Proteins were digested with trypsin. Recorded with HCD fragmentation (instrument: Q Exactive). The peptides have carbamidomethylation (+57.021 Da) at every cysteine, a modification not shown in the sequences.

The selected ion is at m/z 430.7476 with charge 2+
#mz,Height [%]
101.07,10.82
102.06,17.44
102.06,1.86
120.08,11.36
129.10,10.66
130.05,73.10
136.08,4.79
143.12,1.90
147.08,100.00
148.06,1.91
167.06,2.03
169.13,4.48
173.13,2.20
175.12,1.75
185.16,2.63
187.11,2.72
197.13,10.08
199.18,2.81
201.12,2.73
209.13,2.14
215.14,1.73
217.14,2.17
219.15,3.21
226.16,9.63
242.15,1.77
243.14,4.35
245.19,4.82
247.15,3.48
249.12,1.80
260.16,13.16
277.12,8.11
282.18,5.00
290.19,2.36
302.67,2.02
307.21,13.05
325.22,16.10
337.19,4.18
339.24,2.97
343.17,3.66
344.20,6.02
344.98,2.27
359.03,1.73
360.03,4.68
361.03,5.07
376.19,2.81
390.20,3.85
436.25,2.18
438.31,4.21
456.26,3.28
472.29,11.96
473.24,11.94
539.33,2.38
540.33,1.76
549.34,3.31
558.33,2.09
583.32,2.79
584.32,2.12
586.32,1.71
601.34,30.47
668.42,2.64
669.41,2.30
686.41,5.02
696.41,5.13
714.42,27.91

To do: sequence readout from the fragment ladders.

Since the precursor at m/z 430.7476 has charge 2+, its neutral mass is 859.481 Da.

The b ions, taken from the N-terminus, build up from a proton (1.007):
b2 226.16: +225.15 = a gap that could be K + P
b3 325.22: +99.06 = V
b4 472.29: +147.07 = F
b5 601.34: +129.05 = E
b6 714.42: +113.08 = L/I
From the final b ion to the full peptide (MH+, water subtracted): 128.06 = Q

That gives [225.15]VFELQ; these steps do not settle the rest. I and L are not distinguished.

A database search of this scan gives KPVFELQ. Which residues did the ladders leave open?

225.15: KP, 225.148 by calculation
Peptide mass: 859.480 Da (calculated).

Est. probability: 0.95
Peak assignments:
147.08  y(1)
260.16  y(2)
226.16  b(2)
325.22  b(3)
472.29  b(4)
601.34  b(5)
714.42  b(6)
130.05  y(1)-NH3
242.15  y(2)-H2O
243.14  y(2)-NH3
209.13  b(2)-NH3
307.21  b(3)-H2O
583.32  b(5)-H2O
696.41  b(6)-H2O
169.13  PV-CO internal
197.13  PV internal
219.15  VF-CO internal
247.15  VF internal
249.12  FE-CO internal
277.12  FE internal
344.20  PVF internal
376.19  VFE internal
390.20  FEL internal
473.24  PVFE internal
586.32  PVFEL internal
101.07  imm. Q
102.06  imm. E
120.08  imm. F